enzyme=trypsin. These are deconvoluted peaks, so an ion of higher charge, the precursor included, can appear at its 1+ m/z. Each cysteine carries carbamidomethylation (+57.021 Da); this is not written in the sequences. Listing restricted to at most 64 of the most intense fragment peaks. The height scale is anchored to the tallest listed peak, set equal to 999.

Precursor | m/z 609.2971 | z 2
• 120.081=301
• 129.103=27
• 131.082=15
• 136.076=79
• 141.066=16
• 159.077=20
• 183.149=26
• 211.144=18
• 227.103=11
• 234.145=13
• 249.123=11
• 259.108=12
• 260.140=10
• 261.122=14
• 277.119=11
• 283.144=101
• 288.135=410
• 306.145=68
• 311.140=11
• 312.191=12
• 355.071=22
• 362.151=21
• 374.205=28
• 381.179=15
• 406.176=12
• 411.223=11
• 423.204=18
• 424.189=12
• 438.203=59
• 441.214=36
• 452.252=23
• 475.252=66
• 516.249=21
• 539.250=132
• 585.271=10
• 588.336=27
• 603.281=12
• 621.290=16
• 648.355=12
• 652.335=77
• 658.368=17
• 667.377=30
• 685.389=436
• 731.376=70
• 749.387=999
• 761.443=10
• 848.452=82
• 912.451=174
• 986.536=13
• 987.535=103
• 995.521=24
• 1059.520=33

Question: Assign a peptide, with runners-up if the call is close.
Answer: GTFYPLTGM[Oxidation]SK
Match confidence: 0.99
Could also be: none

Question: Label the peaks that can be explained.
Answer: 749.387 [y7], 685.389 [y7-64], 288.135 [b3-18], 120.081 [immonium F], 912.451 [y8], 539.250 [y5], 283.144 [int. FY-28], 848.452 [y8-64], 136.076 [immonium Y], 652.335 [y6], 731.376 [y7-18], 306.145 [b3], 475.252 [y5-64], 438.203 [y4], 1059.520 [y9], 374.205 [y4-64], 588.336 [y6-64], 129.103 [y1-18], 183.149 [int. PL-28], 995.521 [y9-64], 516.249 [int. PLTGM[Oxidation]], 159.077 [b2], 211.144 [int. PL], 141.066 [b2-18], 131.082 [a2], 381.179 [y3], 261.122 [y5-18(2+)], 234.145 [y2], 603.281 [int. PLTGM[Oxidation]S], 312.191 [int. PLT], 311.140 [int. FY], 249.123 [int. TF]

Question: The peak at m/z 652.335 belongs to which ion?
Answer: Ion: y6. m/z: 652.335. Corresponds to the last 6 residues (LTGMSK), charge 1+.

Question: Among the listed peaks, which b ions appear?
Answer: b2 and b3.

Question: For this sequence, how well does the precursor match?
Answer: The computed m/z is 609.2972; the error is therefore -0.1 ppm.

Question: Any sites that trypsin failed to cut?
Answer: The peptide contains none.